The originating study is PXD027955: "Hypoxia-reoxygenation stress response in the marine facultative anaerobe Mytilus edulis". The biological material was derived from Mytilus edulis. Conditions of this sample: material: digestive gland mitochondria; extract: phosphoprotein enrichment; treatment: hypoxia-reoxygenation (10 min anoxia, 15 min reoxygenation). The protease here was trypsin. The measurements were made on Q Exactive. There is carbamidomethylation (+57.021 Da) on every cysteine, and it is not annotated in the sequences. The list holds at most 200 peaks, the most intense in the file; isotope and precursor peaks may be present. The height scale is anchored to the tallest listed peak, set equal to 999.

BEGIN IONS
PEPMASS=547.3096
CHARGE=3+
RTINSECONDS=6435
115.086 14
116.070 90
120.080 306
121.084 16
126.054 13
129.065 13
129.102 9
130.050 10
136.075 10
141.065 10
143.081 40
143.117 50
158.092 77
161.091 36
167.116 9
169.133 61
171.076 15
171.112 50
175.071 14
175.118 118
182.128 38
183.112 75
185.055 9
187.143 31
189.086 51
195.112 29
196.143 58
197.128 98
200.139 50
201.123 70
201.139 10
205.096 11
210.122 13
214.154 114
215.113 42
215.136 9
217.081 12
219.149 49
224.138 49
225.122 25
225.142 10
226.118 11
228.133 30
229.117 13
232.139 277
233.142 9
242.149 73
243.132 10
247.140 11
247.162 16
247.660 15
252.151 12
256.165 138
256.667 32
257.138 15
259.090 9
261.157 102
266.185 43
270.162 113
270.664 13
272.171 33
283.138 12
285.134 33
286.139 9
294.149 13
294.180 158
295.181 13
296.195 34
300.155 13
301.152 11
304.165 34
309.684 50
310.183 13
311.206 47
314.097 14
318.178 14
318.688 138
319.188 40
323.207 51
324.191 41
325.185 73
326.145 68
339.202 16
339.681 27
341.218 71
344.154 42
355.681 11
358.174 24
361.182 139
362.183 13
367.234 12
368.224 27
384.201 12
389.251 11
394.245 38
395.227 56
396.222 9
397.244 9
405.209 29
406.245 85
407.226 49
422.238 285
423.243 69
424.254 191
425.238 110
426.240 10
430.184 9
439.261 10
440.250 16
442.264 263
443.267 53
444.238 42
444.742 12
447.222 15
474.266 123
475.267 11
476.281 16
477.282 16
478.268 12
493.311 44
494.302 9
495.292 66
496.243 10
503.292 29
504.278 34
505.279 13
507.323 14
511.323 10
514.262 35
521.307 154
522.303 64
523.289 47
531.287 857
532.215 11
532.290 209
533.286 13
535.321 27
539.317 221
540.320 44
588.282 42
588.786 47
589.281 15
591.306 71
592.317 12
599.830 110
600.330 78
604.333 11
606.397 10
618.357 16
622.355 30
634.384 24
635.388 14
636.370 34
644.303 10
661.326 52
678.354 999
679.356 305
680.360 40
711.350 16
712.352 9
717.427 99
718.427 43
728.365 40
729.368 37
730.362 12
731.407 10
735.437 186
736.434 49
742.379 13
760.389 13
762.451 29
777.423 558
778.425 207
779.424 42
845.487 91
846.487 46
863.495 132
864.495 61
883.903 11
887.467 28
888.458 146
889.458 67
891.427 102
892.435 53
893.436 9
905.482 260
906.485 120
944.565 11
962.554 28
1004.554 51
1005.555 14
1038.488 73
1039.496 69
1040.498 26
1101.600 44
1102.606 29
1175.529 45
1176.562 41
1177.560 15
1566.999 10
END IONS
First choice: QLVTPPVQVFGIEGR (very strong)
Chemical formula: C75H122N20O21
Bonds covered: 13 of 14
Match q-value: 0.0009
Termini: one end was not made by the enzyme
Order taken from the database: Q1-L2
Fragment matches: 678.354 y6, 531.287 y5, 777.423 y7, 120.080 Imm-F, 679.356 y6 13C, 422.238 int PPVQ, 232.139 y2, 442.264 b4, 905.482 y8, 539.317 b5, 532.290 y5 13C, 778.425 y7 13C, 424.254 b4-H2O, 735.437 b7, 294.180 int PPV, 521.307 b5-H2O, 888.458 y8-NH3, 361.182 y3, 863.495 b8, 474.266 y4, 906.485 y8 13C, 175.118 y1, 214.154 a2, 599.830 y11 2+, 425.238 b4-NH3, 717.427 b7-H2O, 197.128 int PV, 845.487 b8-H2O, 600.330 y11 2+ 13C, 158.092 y1-NH3, 183.112 int VT-H2O, 242.149 b2, 325.185 int PVQ, 341.218 b3, 201.123 int VT, 423.243 int PPVQ 13C, 889.458 y8-NH3 13C, 864.495 b8 13C, 169.133 int PV-CO, 395.227 int VTPP, 443.267 b4 13C, 661.326 y6-NH3, 1004.554 y9, 323.207 b3-H2O, 171.112 int GI, 200.139 int VQ-CO, 143.117 int GI-CO, 736.434 b7 13C, 224.138 b2-H2O, 846.487 b8-H2O 13C, 1101.600 y10, 540.320 b5 13C, 718.427 b7-H2O 13C, 344.154 y3-NH3, 779.424 y7 13C2, 215.113 y2-NH3, 444.238 y8-H2O 2+, 324.191 b3-NH3, 680.360 y6 13C2, 514.262 y5-NH3, 304.165 int VFG, 636.370 b6, 228.133 int VQ, 195.112 int PP, 1102.606 y10 13C, 887.467 y8-H2O, 339.681 y6 2+, 225.122 b2-NH3, 121.084 Imm-F 13C, 618.357 b6-H2O, 447.222 int FGIE, 257.138 y5-H2O 2+, 318.178 int FGI, 1005.555 y9 13C, 760.389 y7-NH3, 295.181 int PPV 13C, 362.183 y3 13C, 300.155 int GIE, 444.742 y8-H2O 2+ 13C, 475.267 y4 13C, 205.096 int FG, 243.132 int IE, 225.142 b2-H2O 13C, 511.323 a5, 426.240 b4-NH3 13C, 233.142 y2 13C, 215.136 int IE-CO, 167.116 int PP-CO